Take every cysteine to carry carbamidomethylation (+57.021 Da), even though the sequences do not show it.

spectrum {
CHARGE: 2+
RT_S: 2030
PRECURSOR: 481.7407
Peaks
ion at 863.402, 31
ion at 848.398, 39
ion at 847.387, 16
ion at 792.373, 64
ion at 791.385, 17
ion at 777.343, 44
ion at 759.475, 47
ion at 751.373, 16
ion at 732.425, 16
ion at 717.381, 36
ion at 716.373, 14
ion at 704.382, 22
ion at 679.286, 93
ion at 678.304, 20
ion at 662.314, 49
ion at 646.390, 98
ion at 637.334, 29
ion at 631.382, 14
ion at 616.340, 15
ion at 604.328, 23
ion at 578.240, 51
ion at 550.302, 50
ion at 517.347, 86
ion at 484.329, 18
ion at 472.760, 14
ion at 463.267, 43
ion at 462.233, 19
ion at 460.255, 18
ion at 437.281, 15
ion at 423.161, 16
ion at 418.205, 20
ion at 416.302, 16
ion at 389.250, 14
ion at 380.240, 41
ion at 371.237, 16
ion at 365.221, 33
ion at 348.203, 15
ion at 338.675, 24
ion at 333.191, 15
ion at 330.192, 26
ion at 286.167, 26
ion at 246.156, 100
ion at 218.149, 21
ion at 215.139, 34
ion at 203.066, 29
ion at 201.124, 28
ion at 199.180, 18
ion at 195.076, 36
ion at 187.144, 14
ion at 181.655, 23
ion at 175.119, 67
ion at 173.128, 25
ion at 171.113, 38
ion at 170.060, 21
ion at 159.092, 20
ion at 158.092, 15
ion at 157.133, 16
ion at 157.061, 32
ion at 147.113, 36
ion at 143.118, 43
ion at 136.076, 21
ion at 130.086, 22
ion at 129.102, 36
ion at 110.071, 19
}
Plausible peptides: {"VALTCGN(deam)AR": 0.98}
Modified residues: deamidation on N7 | Molecular formula: C38H67N13O14S | Mass error: +1.8 ppm | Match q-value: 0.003 | Protein: Beta sliding clamp (dnaN, P9WNU1) | Residues: 107-115 | Observed mass: 961.467 Da | Residues whose order the peaks leave open: G6-N7
Peak identities: 175.119 y1; 246.156 y2; 418.205 y4; 578.240 y5; 679.286 y6; 792.373 y7; 863.402 y8; 171.113 b2; 158.092 y1-NH3; 143.118 a2

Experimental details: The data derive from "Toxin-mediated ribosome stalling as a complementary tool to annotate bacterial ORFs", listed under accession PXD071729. Biological source: Mycobacterium tuberculosis H37Rv. Proteolysis was carried out with trypsin. Spectra from Orbitrap Eclipse.